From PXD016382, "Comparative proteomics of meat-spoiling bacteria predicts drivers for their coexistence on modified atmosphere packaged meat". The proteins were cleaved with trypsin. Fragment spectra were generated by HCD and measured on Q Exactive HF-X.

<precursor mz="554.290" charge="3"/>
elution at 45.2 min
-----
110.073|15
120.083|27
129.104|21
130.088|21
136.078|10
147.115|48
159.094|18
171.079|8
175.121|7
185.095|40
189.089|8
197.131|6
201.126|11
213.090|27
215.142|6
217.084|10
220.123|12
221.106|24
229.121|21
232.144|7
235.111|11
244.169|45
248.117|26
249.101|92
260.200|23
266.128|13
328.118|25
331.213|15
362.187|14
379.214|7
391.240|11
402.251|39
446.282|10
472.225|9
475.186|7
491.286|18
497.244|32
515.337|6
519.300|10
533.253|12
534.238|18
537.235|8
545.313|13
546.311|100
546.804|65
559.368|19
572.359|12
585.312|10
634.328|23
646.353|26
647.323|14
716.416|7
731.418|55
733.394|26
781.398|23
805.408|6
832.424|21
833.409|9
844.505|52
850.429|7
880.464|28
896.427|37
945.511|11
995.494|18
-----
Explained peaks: y1 175.121 | y2 232.144 | y3 331.213 | y4 402.251 | y5 515.337 | y6 572.359 | y8 716.416 | b2 217.084 | a2 189.089 | immonium H 110.073 | immonium Y 136.078
Peptide: TDYVHTLN[Deamidated]GSGLAVGR [likely]